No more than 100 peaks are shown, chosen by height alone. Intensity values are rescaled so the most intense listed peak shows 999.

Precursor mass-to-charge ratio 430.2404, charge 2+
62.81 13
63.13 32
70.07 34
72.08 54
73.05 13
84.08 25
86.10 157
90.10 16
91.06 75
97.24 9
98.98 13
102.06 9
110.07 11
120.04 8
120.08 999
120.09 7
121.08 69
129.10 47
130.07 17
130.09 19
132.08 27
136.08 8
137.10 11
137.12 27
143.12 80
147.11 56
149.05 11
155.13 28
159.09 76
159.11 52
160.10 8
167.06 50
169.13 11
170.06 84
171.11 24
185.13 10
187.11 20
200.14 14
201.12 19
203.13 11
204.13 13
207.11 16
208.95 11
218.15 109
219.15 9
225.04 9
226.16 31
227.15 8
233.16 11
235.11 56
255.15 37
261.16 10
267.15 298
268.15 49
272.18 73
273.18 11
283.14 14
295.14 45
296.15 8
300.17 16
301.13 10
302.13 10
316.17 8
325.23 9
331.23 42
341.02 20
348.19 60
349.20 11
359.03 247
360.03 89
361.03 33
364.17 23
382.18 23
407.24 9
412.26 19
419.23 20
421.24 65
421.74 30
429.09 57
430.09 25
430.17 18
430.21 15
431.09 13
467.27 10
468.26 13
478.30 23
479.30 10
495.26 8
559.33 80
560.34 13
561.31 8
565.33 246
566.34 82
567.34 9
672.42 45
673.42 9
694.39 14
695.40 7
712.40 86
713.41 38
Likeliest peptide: FFSFIAK
Posterior probability: 0.99
Chemical formula: C45H62N8O9; Calculated monoisotopic mass: 858.4640 Da; Explained intensity: 60%; Bonds covered: 6 of 6; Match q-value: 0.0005; Protein match: PTB domain-containing adapter protein ced-6 (ced-6, Q7JUY7); Organism: Drosophila melanogaster; Order not shown by the fragments: none
Annotation:
120.08,imm F
267.15,a2
565.33,y5
86.10,imm L/I
218.15,y2
712.40,y6
566.34,y5 iso1
121.08,imm F iso1
421.24,precursor-H2O²⁺
348.19,y6-NH3²⁺
147.11,y1
235.11,internal FS
268.15,a2 iso1
129.10,y1-H2O
295.14,b2
331.23,y3
713.41,y6 iso1
421.74,precursor-H2O²⁺ iso1
84.08,imm K-NH3
364.17,b3-H2O
478.30,y4
382.18,b3
419.23,internal SFIA
130.09,y1-NH3
201.12,y2-NH3
207.11,internal FS-CO
200.14,y2-H2O
694.39,y6-H2O
233.16,internal FI-CO
185.13,internal IA
261.16,internal FI
219.15,y2 iso1
567.34,y5 iso2
296.15,b2 iso1
495.26,internal FSFI
695.40,y6-H2O iso1

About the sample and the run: Source organism: Drosophila melanogaster. The proteins had been digested by trypsin. Peptides were fragmented with HCD and the spectra were recorded on Q Exactive Plus.